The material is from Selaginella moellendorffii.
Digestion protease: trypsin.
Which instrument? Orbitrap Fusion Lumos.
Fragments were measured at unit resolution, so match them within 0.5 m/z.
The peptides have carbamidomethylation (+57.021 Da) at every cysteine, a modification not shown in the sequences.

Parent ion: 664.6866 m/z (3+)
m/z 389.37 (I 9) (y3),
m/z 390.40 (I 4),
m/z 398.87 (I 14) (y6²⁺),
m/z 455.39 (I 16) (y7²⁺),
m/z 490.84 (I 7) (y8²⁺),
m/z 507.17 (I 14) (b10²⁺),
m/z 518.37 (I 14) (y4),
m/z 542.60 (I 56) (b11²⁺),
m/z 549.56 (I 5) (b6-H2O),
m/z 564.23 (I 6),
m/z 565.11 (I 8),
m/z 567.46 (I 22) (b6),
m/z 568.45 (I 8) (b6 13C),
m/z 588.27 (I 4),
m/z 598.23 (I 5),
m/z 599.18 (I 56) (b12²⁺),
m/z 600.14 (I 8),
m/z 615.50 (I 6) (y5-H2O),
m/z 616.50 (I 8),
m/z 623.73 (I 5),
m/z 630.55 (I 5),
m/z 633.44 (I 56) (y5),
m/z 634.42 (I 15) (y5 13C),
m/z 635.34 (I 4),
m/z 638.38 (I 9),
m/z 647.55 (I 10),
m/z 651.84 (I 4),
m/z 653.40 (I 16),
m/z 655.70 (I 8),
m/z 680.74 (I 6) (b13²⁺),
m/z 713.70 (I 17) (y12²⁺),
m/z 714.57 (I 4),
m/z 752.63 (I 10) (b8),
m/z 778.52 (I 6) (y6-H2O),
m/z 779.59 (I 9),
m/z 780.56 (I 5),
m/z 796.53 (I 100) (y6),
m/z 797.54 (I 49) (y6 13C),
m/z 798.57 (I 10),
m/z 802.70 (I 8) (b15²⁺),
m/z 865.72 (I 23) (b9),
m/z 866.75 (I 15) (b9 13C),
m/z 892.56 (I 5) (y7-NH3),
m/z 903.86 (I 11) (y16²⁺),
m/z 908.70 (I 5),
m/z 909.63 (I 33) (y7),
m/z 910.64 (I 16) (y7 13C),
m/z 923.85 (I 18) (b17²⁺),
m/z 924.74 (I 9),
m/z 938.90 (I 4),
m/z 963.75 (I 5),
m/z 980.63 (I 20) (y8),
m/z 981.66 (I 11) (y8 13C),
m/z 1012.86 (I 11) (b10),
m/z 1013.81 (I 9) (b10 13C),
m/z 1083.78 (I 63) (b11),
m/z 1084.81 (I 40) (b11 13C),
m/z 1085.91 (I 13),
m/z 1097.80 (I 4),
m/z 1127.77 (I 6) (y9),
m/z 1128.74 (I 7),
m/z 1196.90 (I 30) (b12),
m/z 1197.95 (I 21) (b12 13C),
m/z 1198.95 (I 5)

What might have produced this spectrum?
VSGPLIANIFALYDENQK
How sure: very strong
Other candidates: none found

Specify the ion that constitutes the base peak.
Peak at m/z 796.53, assigned y6: the last 6 residues (YDENQK), charge 1+.

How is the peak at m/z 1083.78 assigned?
m/z 1083.78 represents b11, namely the first 11 residues (VSGPLIANIFA), charge 1+.

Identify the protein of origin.
Glucan endo-1,3-beta-D-glucosidase (SELMODRAFT_233178, D8S5L2), residues 290 to 307.

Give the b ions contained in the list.
b6, b8, b9, b10, b11, b12, b13, b15 and b17.